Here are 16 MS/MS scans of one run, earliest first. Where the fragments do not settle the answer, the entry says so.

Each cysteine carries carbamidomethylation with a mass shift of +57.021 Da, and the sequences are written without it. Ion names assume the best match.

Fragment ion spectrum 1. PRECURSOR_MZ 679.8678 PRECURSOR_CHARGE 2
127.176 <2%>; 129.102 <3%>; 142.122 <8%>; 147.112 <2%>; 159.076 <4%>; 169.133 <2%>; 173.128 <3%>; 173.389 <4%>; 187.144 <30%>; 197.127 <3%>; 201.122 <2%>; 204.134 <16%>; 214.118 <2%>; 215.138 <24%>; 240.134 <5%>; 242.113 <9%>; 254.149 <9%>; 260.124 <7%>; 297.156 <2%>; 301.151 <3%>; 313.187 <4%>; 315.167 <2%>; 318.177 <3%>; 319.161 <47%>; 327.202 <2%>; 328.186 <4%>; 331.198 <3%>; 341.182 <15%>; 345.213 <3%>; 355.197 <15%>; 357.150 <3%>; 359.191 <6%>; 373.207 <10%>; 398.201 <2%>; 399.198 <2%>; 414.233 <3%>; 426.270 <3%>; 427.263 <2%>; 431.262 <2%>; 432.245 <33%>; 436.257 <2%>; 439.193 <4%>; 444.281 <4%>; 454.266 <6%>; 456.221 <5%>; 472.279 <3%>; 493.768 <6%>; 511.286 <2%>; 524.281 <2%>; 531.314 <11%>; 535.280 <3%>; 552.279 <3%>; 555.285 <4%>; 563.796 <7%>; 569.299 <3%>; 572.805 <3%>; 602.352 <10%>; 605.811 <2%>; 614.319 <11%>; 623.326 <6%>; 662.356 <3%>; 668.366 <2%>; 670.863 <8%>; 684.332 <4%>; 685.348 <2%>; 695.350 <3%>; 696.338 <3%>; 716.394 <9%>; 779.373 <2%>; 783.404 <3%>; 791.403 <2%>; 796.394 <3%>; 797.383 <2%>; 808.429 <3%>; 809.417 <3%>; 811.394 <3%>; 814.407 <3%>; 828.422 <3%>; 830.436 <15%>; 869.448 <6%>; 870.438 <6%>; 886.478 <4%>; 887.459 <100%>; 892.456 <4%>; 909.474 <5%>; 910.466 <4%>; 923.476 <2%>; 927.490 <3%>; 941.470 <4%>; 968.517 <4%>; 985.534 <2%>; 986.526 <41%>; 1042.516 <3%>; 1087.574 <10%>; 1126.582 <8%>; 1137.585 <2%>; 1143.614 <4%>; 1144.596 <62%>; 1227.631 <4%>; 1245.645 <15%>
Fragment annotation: none made
Putative peptide: unknown
Part of the spectrum fits: ITGTVGNNAVLNGK/2 at m/z 679.38, with 147.112 = y1; 204.134 = y2; 215.138 = b2; 318.177 = y3; 373.207 = b4; 431.262 = y4; 472.279 = b5; 828.422 = b9; 886.478 = y9; 927.490 = b10; 1143.614 = y12

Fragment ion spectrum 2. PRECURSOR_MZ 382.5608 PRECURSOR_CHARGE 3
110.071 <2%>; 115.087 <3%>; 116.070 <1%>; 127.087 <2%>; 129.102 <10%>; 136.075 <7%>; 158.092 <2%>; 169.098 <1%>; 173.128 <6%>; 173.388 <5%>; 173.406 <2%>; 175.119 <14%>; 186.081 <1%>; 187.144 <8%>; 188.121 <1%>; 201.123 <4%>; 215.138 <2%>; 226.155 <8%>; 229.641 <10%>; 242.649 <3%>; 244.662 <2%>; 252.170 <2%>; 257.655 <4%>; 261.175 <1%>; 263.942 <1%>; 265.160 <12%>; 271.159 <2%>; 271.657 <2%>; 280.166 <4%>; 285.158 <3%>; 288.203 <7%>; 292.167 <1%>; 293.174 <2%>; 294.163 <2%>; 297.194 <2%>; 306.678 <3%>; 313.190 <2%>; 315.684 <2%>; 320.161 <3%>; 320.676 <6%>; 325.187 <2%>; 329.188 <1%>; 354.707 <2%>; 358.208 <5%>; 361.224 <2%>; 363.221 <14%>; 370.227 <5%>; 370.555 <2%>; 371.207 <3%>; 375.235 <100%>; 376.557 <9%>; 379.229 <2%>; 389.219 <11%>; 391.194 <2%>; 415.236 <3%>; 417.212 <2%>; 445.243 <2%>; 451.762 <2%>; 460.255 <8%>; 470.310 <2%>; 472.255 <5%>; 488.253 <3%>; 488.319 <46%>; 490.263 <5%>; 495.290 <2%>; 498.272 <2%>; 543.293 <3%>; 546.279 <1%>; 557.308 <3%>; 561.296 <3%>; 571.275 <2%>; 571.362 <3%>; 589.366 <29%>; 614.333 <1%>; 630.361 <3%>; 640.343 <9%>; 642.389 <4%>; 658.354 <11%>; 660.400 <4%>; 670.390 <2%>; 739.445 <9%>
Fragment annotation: none made
Putative peptide: not identified

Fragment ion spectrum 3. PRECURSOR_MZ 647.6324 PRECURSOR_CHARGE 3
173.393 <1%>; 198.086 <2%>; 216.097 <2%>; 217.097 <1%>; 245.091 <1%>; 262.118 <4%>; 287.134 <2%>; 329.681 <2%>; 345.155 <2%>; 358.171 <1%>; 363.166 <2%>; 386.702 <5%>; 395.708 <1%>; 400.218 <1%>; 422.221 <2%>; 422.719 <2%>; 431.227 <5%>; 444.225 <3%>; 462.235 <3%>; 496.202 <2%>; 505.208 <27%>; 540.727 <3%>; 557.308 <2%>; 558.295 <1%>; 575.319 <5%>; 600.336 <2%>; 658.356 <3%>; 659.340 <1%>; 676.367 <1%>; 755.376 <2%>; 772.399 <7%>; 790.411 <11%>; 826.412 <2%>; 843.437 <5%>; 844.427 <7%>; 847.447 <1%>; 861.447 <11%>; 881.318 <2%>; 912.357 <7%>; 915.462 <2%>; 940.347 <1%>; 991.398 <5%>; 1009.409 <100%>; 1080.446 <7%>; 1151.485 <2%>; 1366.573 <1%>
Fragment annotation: none made
Putative peptide: none found

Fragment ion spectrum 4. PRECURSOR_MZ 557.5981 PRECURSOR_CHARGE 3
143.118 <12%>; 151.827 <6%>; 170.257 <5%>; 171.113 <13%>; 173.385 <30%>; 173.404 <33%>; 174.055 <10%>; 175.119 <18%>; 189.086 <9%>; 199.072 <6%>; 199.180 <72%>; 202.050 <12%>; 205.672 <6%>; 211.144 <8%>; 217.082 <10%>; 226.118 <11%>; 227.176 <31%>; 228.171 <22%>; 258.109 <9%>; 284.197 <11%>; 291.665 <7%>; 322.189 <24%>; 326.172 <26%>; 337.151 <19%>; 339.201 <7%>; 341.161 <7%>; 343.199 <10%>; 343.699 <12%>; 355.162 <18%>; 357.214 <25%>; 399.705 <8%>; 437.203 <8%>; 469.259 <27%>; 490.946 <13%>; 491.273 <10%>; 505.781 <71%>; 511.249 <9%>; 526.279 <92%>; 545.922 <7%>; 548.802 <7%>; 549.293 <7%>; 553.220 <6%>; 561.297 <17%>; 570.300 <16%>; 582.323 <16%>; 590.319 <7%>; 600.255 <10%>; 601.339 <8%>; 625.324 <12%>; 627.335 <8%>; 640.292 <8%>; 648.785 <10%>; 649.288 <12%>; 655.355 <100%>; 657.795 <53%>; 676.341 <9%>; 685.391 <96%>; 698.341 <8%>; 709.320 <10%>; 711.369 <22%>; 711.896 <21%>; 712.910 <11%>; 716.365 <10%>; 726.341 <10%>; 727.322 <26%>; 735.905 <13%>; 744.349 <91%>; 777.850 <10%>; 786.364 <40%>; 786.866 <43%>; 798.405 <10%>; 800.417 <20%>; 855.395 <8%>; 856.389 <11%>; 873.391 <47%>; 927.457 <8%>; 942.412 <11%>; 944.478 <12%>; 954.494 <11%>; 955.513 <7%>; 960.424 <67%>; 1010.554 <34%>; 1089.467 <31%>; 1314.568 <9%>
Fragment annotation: none made
Putative peptide: unknown

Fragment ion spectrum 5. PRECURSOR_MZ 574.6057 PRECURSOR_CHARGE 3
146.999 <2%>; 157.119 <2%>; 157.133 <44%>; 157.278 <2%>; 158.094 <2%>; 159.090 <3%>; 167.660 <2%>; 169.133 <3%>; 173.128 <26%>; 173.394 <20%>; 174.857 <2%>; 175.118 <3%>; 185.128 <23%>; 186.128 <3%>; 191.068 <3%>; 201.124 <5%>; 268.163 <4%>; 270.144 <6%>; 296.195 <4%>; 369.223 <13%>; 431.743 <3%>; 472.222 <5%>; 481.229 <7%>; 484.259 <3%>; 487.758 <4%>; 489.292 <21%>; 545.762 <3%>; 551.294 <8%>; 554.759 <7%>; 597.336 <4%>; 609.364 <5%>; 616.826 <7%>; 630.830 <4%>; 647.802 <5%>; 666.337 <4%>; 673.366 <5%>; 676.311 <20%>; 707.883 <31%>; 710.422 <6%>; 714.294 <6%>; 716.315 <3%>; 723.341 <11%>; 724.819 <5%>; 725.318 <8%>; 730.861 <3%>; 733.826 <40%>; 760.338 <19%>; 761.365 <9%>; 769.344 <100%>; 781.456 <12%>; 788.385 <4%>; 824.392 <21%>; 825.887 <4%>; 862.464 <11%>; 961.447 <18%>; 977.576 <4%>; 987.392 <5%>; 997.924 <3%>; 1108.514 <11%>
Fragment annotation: none made
Putative peptide: no peptide assigned

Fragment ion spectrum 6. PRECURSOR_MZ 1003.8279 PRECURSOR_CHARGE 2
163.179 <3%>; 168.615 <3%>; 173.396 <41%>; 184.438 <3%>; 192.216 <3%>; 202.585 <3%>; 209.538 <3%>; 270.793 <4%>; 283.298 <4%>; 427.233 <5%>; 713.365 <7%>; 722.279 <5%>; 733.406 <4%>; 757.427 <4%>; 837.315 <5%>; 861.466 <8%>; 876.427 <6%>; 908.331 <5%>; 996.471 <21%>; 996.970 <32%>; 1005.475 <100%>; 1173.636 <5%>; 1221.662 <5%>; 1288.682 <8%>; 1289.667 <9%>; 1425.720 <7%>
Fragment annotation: none made
Putative peptide: not identified

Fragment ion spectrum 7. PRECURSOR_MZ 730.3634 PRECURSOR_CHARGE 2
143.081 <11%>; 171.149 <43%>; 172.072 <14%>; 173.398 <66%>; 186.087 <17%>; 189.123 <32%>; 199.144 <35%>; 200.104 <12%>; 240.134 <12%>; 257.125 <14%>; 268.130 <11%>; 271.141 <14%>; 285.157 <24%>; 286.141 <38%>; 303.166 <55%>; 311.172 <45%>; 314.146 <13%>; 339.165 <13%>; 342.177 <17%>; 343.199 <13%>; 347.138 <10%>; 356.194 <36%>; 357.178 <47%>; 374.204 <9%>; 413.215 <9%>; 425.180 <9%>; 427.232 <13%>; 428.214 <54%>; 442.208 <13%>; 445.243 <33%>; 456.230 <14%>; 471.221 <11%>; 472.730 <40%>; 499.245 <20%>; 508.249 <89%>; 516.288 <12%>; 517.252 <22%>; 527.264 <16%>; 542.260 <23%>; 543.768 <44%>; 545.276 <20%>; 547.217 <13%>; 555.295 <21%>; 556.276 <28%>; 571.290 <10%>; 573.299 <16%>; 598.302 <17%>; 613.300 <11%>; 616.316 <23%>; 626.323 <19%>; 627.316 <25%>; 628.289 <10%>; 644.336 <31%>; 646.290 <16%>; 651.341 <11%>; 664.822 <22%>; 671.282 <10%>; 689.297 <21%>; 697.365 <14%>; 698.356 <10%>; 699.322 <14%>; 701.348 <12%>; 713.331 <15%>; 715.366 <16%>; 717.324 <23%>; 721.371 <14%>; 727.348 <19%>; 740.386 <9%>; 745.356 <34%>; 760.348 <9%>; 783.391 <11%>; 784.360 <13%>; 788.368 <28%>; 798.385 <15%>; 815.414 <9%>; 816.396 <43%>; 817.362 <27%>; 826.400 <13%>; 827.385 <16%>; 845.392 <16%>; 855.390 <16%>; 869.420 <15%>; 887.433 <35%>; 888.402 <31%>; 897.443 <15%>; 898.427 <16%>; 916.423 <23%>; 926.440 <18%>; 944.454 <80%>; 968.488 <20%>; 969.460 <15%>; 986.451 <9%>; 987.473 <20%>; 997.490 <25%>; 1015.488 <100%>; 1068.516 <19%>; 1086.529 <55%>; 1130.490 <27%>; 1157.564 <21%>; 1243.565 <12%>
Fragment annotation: none made
Putative peptide: unassigned

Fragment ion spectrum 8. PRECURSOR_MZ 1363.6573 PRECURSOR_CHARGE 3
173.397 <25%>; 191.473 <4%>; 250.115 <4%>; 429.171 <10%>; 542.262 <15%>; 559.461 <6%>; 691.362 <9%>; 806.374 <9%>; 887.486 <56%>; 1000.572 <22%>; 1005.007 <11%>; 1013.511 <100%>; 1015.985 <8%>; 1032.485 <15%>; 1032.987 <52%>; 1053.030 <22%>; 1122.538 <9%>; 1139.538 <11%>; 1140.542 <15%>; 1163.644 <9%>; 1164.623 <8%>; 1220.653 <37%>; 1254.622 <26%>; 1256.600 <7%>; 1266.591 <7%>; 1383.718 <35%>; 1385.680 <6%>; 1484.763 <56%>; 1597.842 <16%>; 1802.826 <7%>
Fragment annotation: none made
Putative peptide: unknown

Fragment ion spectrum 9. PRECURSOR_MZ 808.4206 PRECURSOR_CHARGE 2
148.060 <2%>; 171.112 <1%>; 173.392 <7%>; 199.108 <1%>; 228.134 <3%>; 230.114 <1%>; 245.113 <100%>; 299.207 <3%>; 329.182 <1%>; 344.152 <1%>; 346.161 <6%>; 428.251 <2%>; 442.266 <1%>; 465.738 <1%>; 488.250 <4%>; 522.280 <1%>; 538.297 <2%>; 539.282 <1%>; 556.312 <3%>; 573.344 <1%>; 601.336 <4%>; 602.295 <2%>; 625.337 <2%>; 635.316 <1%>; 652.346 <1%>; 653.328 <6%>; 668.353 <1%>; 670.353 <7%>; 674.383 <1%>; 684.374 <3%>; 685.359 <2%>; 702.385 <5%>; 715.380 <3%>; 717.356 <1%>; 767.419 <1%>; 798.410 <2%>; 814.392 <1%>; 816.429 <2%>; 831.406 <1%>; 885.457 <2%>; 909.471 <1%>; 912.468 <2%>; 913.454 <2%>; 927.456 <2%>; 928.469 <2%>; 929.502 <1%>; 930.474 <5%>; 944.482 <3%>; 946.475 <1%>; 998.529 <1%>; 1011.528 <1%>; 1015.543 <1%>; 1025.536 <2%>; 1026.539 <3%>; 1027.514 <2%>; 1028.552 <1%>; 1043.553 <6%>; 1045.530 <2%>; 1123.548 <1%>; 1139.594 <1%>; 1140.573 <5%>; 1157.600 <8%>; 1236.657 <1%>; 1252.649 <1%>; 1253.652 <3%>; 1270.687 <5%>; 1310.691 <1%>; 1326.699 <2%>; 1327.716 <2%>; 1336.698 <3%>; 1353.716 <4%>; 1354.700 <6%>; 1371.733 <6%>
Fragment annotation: none made
Putative peptide: unassigned

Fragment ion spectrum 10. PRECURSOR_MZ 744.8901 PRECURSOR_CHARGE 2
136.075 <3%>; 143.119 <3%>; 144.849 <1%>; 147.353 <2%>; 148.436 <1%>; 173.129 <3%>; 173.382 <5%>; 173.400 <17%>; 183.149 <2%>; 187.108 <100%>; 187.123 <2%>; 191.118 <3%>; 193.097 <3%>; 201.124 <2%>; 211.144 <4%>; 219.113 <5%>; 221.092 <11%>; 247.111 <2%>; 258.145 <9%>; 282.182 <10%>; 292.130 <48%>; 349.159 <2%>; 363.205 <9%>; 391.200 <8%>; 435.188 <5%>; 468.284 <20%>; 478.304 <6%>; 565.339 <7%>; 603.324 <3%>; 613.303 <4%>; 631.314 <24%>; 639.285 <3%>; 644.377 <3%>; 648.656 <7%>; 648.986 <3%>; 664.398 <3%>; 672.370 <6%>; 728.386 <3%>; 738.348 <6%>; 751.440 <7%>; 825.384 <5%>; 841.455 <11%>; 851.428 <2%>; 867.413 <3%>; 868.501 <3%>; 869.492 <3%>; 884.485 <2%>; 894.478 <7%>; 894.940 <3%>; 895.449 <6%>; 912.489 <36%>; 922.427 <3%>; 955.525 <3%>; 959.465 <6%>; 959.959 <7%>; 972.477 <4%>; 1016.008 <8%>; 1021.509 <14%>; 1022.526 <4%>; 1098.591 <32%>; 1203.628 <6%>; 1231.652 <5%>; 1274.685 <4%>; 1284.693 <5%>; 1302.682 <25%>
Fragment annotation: none made
Putative peptide: none found

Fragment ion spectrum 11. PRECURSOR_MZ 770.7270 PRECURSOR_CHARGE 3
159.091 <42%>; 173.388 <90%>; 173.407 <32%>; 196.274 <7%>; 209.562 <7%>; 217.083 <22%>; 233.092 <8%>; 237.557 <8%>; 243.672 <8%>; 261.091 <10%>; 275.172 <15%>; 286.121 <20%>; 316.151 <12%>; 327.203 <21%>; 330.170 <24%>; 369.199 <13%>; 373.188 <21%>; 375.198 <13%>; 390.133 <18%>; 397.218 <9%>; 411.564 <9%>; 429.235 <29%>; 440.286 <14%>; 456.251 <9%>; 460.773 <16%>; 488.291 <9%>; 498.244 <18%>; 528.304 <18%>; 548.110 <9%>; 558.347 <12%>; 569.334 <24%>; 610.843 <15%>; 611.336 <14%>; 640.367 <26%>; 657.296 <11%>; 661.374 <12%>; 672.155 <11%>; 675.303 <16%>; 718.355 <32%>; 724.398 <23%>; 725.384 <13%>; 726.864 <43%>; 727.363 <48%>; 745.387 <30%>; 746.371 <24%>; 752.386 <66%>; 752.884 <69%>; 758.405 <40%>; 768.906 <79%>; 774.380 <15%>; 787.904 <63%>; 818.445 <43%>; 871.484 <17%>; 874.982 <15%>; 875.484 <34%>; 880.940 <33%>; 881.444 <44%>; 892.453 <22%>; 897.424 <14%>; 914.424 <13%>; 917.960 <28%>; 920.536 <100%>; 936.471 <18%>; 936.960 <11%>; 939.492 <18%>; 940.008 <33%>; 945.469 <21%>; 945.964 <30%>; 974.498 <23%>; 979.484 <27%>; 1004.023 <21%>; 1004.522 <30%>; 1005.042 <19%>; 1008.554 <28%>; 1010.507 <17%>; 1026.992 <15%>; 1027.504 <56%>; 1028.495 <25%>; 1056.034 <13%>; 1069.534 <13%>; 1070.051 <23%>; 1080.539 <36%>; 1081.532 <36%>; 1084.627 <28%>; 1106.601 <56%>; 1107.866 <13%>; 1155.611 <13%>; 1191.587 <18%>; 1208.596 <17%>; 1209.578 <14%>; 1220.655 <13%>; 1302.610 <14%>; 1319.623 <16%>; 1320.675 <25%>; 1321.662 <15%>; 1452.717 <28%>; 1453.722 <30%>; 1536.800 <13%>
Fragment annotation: none made
Putative peptide: unknown

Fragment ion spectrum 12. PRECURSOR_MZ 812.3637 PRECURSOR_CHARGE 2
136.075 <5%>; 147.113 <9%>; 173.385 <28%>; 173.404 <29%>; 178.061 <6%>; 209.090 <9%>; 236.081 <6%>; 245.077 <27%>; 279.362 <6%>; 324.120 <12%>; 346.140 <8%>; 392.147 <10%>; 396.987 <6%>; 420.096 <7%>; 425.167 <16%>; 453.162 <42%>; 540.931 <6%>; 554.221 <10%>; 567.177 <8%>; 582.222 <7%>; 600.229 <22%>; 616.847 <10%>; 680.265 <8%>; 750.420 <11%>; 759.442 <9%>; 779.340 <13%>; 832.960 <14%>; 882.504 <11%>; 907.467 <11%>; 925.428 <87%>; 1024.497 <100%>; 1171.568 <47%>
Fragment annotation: none made
Putative peptide: unknown

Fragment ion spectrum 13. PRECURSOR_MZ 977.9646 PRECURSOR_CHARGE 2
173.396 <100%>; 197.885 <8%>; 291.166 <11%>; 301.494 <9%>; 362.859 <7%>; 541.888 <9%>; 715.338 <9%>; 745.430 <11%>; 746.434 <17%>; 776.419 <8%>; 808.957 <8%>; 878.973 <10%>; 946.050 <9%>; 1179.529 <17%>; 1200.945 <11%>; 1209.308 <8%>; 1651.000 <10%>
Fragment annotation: none made
Putative peptide: unknown

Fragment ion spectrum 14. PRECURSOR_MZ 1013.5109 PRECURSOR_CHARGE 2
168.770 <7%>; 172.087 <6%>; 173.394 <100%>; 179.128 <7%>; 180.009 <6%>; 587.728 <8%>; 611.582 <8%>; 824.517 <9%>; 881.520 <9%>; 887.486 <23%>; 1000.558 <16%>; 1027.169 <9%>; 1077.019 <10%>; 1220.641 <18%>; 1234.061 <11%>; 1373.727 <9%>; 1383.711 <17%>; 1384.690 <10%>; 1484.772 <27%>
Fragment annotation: none made
Putative peptide: not identified

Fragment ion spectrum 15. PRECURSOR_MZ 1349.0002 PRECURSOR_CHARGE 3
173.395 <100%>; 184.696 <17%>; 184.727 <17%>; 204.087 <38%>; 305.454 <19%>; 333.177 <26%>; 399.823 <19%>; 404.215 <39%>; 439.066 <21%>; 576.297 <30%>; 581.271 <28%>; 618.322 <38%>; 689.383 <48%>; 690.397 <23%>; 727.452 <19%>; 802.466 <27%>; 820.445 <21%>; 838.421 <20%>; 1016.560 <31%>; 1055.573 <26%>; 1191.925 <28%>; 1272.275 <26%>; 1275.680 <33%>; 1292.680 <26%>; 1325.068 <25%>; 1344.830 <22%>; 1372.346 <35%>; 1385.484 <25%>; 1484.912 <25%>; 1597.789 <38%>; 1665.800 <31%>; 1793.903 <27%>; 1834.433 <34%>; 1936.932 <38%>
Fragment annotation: none made
Putative peptide: unassigned

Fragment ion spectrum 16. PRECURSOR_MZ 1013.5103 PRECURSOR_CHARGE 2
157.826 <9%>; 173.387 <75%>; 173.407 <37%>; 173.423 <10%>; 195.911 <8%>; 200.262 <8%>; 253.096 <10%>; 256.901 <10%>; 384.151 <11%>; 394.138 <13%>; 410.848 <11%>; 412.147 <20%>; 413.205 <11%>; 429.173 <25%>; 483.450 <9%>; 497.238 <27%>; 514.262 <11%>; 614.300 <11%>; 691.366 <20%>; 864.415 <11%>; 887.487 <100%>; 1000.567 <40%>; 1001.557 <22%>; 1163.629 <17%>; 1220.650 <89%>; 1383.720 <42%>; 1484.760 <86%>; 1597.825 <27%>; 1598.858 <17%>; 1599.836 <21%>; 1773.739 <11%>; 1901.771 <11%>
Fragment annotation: none made
Putative peptide: unknown

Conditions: The sample analysed here came from Ferrimicrobium acidiphilum DSM 19497. Recorded for this sample: run type: fraction series; strain: DSM 19497; material: cells; fraction: basic reverse phase fraction 10. Digestion enzyme: trypsin. How were the spectra acquired? On Orbitrap Fusion, using HCD.